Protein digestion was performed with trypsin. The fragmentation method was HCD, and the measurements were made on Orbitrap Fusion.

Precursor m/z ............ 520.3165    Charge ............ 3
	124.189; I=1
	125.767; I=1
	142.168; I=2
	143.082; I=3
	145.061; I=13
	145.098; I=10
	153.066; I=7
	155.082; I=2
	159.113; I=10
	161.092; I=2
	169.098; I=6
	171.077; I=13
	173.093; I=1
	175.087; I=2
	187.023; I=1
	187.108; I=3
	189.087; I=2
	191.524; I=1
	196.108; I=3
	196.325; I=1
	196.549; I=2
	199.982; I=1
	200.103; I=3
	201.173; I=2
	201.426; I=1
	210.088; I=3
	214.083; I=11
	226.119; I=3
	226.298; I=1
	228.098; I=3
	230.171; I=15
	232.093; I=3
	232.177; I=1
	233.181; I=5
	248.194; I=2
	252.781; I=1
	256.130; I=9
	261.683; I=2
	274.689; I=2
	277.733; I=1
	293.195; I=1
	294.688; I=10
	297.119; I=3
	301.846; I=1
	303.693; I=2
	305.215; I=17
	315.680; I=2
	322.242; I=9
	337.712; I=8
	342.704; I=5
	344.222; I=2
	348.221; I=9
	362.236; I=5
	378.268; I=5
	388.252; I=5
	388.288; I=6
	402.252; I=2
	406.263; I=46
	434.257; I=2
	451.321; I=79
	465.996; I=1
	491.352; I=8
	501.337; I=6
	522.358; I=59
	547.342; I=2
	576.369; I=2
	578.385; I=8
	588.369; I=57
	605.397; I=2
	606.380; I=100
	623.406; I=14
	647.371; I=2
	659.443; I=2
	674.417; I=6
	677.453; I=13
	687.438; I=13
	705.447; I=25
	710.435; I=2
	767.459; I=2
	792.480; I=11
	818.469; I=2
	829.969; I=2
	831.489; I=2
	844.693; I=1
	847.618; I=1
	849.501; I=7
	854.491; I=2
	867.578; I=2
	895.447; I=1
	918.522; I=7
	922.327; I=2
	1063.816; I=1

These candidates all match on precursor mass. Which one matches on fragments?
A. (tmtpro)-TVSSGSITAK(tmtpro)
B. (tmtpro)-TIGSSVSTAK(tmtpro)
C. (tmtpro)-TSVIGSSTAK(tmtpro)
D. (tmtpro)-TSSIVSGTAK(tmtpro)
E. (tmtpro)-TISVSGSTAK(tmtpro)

Answer: E
How many b and y ions does each candidate match? 5 for A, 8 for B, 9 for C, 7 for D and 12 for E.

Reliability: near certain
Annotated peaks:
- b_3+, 606.380
- y_1+, 451.321
- y_2+, 522.358
- b_3-H2O+, 588.369
- b_1+, 406.263
- b_4+, 705.447
- whole tag, 305.215
- y_3+, 623.406
- int. SG, 145.061
- b_4-H2O+, 687.438
- int. ST-H2O, 171.077
- a_4+, 677.453
- int. SGS-H2O, 214.083
- b_5+, 792.480
- int. SV-CO, 159.113
- int. TA-CO, 145.098
- a_2+, 491.352
- a_3+, 578.385
- b_6+, 849.501
- b_7-H2O+, 918.522
- b_2-H2O+, 501.337
- int. SV-H2O, 169.098
- a_1+, 378.268
- int. SV, 187.108
- int. SGS, 232.093
- y_3-NH3++, 303.693
- y_6+, 854.491
- y_5+, 767.459
- y_2++, 261.683
- y_3-H2O+, 605.397
- int. ST, 189.087
- b_6-H2O+, 831.489
- int. TA-H2O, 155.082
- int. ST-CO, 161.092
- y_4+, 710.435
- int. TA, 173.093